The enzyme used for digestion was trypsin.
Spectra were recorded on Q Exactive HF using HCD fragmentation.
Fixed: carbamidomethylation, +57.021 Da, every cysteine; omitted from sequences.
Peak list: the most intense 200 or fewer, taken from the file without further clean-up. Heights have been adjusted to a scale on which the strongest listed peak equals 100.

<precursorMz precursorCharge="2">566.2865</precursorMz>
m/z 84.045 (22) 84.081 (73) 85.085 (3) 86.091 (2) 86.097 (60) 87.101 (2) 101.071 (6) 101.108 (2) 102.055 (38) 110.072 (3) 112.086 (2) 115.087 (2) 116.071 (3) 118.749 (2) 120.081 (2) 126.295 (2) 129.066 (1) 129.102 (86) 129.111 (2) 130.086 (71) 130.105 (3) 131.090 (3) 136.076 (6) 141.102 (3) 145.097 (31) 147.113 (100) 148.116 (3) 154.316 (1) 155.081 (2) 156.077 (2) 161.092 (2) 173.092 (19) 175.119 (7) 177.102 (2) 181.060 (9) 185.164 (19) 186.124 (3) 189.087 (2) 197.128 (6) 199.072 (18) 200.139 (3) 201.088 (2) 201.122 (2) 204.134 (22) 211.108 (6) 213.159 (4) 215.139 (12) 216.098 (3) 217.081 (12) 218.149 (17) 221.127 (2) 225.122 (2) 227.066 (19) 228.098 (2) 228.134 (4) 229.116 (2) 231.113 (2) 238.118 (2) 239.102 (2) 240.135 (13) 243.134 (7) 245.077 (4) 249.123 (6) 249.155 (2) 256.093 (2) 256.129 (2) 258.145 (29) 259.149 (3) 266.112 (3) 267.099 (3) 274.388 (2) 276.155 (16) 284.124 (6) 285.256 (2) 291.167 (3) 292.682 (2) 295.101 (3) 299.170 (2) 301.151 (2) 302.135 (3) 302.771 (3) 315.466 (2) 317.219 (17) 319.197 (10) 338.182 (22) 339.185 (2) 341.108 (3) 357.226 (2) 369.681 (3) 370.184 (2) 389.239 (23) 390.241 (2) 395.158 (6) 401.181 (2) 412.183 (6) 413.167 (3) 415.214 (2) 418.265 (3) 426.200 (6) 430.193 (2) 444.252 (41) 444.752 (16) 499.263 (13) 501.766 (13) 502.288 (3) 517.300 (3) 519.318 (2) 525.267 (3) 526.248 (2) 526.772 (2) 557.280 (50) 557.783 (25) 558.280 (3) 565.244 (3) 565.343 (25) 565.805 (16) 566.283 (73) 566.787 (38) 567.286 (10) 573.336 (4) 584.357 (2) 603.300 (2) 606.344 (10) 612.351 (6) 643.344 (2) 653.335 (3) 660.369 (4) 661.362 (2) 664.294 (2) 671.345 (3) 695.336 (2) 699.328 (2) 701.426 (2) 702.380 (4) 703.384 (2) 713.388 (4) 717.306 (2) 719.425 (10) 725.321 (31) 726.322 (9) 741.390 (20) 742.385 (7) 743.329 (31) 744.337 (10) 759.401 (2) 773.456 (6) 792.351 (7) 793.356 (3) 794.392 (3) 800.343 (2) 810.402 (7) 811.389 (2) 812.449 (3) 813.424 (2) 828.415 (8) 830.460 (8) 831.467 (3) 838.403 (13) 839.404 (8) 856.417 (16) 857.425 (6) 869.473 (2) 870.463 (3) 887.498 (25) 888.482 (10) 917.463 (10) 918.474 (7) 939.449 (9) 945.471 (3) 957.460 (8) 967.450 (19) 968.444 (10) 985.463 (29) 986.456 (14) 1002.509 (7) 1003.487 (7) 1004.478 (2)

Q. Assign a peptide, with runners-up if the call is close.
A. {"EDGGIRDIEK": 0.99}

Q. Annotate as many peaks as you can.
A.
- 84.045: E-H2O immonium
- 84.081: K-NH3 immonium
- 85.085: K-NH3 immonium isotope
- 86.097: L/I immonium
- 87.101: L/I immonium isotope
- 101.108: K immonium
- 102.055: a1
- 112.086: R-NH3 immonium
- 129.102: y1-H2O
- 130.086: y1-NH3
- 130.105: y1-H2O isotope
- 131.090: y1-NH3 isotope
- 147.113: y1
- 148.116: y1 isotope
- 215.139: int IE-CO
- 217.081: a2
- 225.122: int IE-H2O
- 227.066: b2-H2O
- 228.134: int GGI
- 243.134: int IE
- 245.077: b2
- 258.145: y2-H2O
- 259.149: y2-H2O isotope
- 276.155: y2
- 341.108: b4-H2O
- 389.239: y3
- 390.241: y3 isotope
- 444.252: y8 2+
- 444.752: y8 2+ isotope
- 501.766: y9 2+
- 557.280: parent-H2O 2+
- 557.783: parent-H2O 2+ isotope
- 558.280: parent-H2O 2+ 2nd isotope
- 566.283: parent 2+
- 566.787: parent 2+ isotope
- 567.286: parent 2+ 2nd isotope
- 643.344: y5-NH3
- 660.369: y5
- 725.321: b7-H2O
- 726.322: b7-H2O isotope
- 743.329: b7
- 744.337: b7 isotope
- 773.456: y6
- 838.403: b8-H2O
- 839.404: b8-H2O isotope
- 856.417: b8
- 857.425: b8 isotope
- 870.463: y8-NH3
- 887.498: y8
- 957.460: a9
- 967.450: b9-H2O
- 985.463: b9

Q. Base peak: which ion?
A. The peak at m/z 147.113 belongs to y1, i.e. the last residue (K), charge 1+.

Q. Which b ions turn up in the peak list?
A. b2, b7, b8 and b9.

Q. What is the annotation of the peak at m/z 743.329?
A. m/z 743.329 corresponds to b7, i.e. the first 7 residues (EDGGIRD), charge 1+.

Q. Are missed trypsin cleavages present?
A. 1, on the C-terminal side of R6.